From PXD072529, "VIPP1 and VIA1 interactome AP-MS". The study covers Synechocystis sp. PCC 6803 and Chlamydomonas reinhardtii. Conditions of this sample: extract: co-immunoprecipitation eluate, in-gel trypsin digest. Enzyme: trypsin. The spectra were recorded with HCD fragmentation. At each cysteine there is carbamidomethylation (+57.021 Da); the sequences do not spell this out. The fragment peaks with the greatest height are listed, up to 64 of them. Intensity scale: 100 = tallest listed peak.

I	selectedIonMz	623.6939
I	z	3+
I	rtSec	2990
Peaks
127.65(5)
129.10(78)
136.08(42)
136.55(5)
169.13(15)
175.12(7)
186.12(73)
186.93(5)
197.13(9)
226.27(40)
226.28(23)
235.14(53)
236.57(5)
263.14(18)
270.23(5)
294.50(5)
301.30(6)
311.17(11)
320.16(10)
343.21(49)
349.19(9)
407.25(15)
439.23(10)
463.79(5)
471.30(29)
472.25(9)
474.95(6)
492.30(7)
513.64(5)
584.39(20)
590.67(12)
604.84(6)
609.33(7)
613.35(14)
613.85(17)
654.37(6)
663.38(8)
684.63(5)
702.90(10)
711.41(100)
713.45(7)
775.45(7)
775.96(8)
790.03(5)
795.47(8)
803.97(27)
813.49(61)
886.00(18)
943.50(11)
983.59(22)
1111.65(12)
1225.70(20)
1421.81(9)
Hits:
- VYGKPVNQGITQLKPAR 99%
Mods: none; Elemental formula: C84H141N25O23; Monoisotopic mass: 1868.0632 Da; Precursor error: -1.8 ppm; Bonds covered: 13 of 16; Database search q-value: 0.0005; Organism: Chlamydomonas reinhardtii; Neutral mass: 1868.060 Da; Order not shown by the fragments: P5-V6, T11-Q12, P15-A16
Assignments: 136.08 is Imm-Y, 169.13 is internal PV-28, 175.12 is y1, 186.12 is internal GK, 197.13 is internal PV, 235.14 is a2, 263.14 is b2, 311.17 is internal PVN, 320.16 is b3, 343.21 is y3, 349.19 is internal YGK, 407.25 is y7^2, 439.23 is internal PVNQ, 463.79 is y8^2, 471.30 is y4, 472.25 is b9^2, 492.30 is y9^2, 584.39 is y5, 590.67 is y16^3, 604.84 is y11-17^2, 609.33 is internal PVNQGI, 613.35 is y11^2, 613.85 is y11^2 M+1, 654.37 is y12-17^2, 702.90 is y13-17^2, 711.41 is y13^2, 803.97 is y15^2, 813.49 is y7, 943.50 is b9, 983.59 is y9, 1111.65 is y10, 1225.70 is y11, 1421.81 is y13